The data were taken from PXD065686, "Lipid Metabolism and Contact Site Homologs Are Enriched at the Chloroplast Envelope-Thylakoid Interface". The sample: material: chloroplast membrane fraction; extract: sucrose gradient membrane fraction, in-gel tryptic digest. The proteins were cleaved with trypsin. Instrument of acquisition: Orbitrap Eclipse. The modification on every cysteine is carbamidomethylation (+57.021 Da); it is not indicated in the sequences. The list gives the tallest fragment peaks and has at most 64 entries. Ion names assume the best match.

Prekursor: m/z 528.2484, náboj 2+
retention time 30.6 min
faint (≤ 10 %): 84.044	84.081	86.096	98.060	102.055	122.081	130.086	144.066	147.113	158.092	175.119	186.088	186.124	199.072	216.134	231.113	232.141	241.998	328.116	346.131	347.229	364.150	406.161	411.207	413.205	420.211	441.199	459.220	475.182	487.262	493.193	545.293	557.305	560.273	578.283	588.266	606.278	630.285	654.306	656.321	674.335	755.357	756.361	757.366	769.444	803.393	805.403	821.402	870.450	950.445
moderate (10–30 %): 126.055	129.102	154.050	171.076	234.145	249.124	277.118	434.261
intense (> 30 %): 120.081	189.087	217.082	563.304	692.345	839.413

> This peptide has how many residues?
It contains 9 residues.

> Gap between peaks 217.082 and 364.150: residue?
Here the gap is 147.068, a match for phenylalanine (F) with its residue mass of 147.068.

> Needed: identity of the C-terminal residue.
Lysine [K].

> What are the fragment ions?
147.113 = y1 +K | 234.145 = y2 +S | 347.229 = y3 +L | 434.261 = y4 +S | 563.304 = y5 +E | 692.345 = y6 +E | 839.413 = y7 +F | 420.211 = y7++ | 217.082 = b2 +SE | 364.150 = b3 +F | 493.193 = b4 +E | 129.102 = y1-H2O | 130.086 = y1-NH3 | 216.134 = y2-H2O | 545.293 = y5-H2O | 674.335 = y6-H2O | 821.402 = y7-H2O | 411.207 = y7-H2O++ | 950.445 = y8-H2O | 199.072 = b2-H2O | 475.182 = b4-H2O | 189.087 = a2 | 249.124 = internal-EF-CO | 277.118 = internal-EF | 406.161 = internal-EFE | 84.044 = immonium E-H2O | 84.081 = immonium K-NH3 | 86.096 = immonium L/I | 102.055 = immonium E | 120.081 = immonium F

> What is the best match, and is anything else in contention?
SEFEESLSK
Certainty: 0.99

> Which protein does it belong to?
Uncharacterized protein (KIW84_074098, A0A9D4VSV0, Pisum sativum), residues 844 to 852.

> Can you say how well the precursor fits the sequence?
Theoretical m/z 528.2482; mass error +0.4 ppm.

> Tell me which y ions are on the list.
y1, y2, y3, y4, y5, y6 and y7.

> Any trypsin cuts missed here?
It has none.